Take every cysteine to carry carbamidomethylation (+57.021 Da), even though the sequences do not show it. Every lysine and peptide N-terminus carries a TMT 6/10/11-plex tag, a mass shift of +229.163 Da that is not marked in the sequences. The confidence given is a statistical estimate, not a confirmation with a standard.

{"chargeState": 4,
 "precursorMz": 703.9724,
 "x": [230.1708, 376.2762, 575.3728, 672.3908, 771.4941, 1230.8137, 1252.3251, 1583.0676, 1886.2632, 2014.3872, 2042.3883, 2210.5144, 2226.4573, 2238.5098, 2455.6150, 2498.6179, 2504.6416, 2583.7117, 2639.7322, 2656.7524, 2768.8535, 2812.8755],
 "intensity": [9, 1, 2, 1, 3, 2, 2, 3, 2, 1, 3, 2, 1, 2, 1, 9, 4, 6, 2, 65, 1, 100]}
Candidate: KAGGTKPKKPVGAAK, 0.90
PTMs: only the fixed ones
Calculated mass: 2811.8603 Da
Backbone bonds with an ion: 5 of 14
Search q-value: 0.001
Protein: Histone H1.2 (H1-2, P16403)
Protein's organism: Homo sapiens
Peak assignments:
  2812.88 precursor
  230.17 intact tag
  2042.39 b(9)
  771.49 y(6)
  1583.07 y(9)
  2238.51 b(11)
  575.37 y(4)
  1230.81 b(6)
  2210.51 a(11)
  2226.46 y(14)
  2014.39 a(9)
  376.28 y(1)

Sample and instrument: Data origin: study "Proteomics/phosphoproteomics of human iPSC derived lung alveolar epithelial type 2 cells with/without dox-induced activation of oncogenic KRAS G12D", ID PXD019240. This one is from Homo sapiens. Experimental condition: strain: iPSC line with NKX2-1 GFP and SFTPC tdTomato reporters; material: iPSC-derived alveolar epithelial type 2 cells; genotype: doxycycline-inducible KRAS G12D in AAVS1; extract: whole proteome; tmt mix: doxycycline vs vehicle. Protease: trypsin. Source instrument: Q Exactive HF-X. The peak lists were processed by MaxQuant, which moves fragments of known charge to their 1+ m/z.